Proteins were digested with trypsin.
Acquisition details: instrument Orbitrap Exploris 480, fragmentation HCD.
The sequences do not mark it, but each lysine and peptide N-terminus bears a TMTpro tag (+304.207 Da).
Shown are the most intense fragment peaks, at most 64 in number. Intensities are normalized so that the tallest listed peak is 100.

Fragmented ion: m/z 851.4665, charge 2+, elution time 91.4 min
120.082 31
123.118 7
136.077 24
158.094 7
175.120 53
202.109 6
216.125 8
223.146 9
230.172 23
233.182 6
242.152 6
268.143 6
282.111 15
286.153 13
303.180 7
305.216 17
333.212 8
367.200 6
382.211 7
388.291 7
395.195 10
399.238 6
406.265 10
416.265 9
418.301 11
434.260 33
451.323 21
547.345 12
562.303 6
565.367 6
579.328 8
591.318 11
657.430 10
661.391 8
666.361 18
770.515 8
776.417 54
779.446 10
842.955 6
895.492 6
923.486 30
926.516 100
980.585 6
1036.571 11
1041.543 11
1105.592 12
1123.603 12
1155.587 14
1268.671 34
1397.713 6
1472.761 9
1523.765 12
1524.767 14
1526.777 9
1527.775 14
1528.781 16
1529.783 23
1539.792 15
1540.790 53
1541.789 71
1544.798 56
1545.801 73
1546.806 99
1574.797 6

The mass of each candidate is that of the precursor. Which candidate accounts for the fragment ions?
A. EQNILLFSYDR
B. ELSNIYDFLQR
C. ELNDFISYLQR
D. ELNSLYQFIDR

Result: C, ELNDFISYLQR. Matching the b and y ions to the spectrum gives 4 for A, 8 for B, 17 for C and 8 for D.

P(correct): 99%
Fragment assignments: 175.120 = y1 | 303.180 = y2 | 416.265 = y3 | 579.328 = y4 | 666.361 = y5 | 779.446 = y6 | 926.516 = y7 | 1041.543 = y8 | 1155.587 = y9 | 1268.671 = y10 | 434.260 = b1 | 547.345 = b2 | 661.391 = b3 | 776.417 = b4 | 923.486 = b5 | 1036.571 = b6 | 1123.603 = b7 | 158.094 = y1-NH3 | 286.153 = y2-NH3 | 399.238 = y3-NH3 | 562.303 = y4-NH3 | 1105.592 = b7-H2O | 406.265 = a1 | 895.492 = a5 | 842.955 = precursor-NH3^2+ | 242.152 = int LQ | 120.082 = imm(F) | 136.077 = imm(Y) | 305.216 = whole tag